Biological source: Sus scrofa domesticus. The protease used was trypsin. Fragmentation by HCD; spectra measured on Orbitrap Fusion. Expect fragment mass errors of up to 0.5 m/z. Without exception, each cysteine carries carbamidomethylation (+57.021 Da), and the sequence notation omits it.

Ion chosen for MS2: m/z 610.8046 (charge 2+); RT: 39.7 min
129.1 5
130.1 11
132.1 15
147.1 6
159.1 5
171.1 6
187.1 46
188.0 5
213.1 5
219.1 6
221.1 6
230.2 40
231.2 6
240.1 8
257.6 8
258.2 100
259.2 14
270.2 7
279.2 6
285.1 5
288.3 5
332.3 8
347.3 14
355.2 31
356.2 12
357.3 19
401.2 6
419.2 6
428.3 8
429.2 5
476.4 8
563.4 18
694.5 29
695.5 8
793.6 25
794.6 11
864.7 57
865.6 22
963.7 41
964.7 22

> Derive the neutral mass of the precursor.
Result 1219.595 Da; calc: (m/z − 1.00728) × 2.

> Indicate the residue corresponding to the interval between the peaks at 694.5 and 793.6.
Difference 99.1, in line with valine (V) (residue mass 99.1).

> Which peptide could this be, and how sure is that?
1) AWVAVMSEAEK (prob. 99%)

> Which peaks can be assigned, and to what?
y_1-H2O = 129.1, y_1-NH3 = 130.1, y_1 = 147.1, immonium W = 159.1, a_2 = 230.2, b_2-H2O = 240.1, b_2 = 258.2, y_3 = 347.3, b_3 = 357.3, b_4 = 428.3, y_4 = 476.4, y_5 = 563.4, y_6 = 694.5, y_6 13C = 695.5, y_7 = 793.6, y_7 13C = 794.6, y_8 = 864.7, y_8 13C = 865.6, y_9 = 963.7, y_9 13C = 964.7

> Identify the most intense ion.
The annotation at m/z 258.2 is b_2, which stands for the first 2 residues (AW), charge 1+.

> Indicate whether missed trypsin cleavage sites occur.
Zero.

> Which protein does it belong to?
Protein kinase C and casein kinase substrate in neurons 2 (PACSIN2, A0A8D1LYW3), residues 82 to 92 (not unique: other genes encoding it, 2).

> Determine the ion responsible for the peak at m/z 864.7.
The peak at m/z 864.7 is y_8: the last 8 residues (AVMSEAEK), charge 1+.